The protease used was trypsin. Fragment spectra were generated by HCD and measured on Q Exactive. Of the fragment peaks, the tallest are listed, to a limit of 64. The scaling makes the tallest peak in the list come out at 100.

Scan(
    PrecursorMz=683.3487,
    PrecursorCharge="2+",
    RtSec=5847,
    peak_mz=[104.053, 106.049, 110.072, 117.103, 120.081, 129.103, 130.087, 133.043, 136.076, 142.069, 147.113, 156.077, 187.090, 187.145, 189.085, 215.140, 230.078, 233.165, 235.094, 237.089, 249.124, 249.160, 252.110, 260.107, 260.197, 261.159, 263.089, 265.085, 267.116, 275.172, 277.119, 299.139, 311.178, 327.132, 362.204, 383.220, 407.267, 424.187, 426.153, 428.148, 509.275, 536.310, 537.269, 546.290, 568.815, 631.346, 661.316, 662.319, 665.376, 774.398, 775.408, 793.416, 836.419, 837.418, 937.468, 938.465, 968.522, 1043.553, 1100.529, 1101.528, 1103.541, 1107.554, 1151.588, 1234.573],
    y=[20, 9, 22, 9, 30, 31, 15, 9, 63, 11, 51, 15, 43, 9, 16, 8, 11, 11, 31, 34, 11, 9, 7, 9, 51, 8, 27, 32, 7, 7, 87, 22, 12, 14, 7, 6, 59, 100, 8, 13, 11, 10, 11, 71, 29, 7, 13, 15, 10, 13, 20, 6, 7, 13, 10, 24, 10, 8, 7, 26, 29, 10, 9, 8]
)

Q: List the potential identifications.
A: DNPASHLHFSIK - 99%

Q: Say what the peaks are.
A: 110.072 [imm H]; 120.081 [imm F]; 129.103 [y1-H2O]; 130.087 [y1-NH3]; 147.113 [y1]; 230.078 [b2]; 260.197 [y2]; 299.139 [a3]; 327.132 [b3]; 568.815 [y10++]
Probable co-eluting peptide: MMYYLDPSSQK/2 at m/z 681.81, with 263.089 [b2]; 275.172 [y2]; 362.204 [y3]; 426.153 [b3]; 546.290 [y5]; 661.316 [y6]; 774.398 [y7]; 937.468 [y8]; 1100.529 [y9]